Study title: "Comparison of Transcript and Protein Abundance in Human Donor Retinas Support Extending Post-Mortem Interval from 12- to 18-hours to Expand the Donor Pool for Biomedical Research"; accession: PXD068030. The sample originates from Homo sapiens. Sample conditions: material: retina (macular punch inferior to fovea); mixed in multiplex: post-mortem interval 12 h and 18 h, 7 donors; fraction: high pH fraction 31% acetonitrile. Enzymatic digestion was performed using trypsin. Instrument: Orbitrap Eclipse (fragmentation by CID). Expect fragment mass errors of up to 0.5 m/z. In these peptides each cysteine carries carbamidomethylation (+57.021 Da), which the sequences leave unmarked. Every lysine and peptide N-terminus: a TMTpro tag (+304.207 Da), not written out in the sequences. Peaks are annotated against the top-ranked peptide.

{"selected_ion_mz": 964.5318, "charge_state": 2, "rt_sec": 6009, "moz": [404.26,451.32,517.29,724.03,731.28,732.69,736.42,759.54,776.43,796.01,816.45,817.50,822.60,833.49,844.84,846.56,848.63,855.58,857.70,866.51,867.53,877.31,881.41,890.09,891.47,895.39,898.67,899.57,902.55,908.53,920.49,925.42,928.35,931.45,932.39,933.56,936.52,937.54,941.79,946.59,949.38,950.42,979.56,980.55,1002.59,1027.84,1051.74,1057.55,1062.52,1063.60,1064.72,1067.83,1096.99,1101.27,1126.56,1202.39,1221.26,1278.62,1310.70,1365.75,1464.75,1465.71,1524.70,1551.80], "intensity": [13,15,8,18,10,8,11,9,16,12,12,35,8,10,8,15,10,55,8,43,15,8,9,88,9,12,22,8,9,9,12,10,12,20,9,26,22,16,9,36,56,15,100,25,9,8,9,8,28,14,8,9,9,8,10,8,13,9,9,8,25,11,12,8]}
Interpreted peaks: b6 979.56 | y10 949.38 | b5 866.51 | y11 1062.52 | b11 1464.75 | b6 iso1 980.55 | y10-18 931.45 | y10 iso1 950.42 | b5 iso1 867.53 | y11 iso1 1063.60 | b1 404.26 | y15 1524.70 | b11 iso1 1465.71 | b9 1278.62 | y10-18 iso1 932.39 | y13 1310.70 | b10 1365.75 | b12 1551.80 | b2 517.29
Best candidate: VLTTFLPDSSVSGTSL
Confidence in the match: 99%
Formula: C80[13C]7H143N17[15N]2O29 | Explained intensity: 39% | Bond coverage: 9 of 15 | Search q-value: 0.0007 | Protein: Protein furry homolog (FRY, Q5TBA9) | Organism: Homo sapiens | Precursor neutral mass: 1927.049 Da | Order not shown by the fragments: T4-F5, P7-S9, G13-L16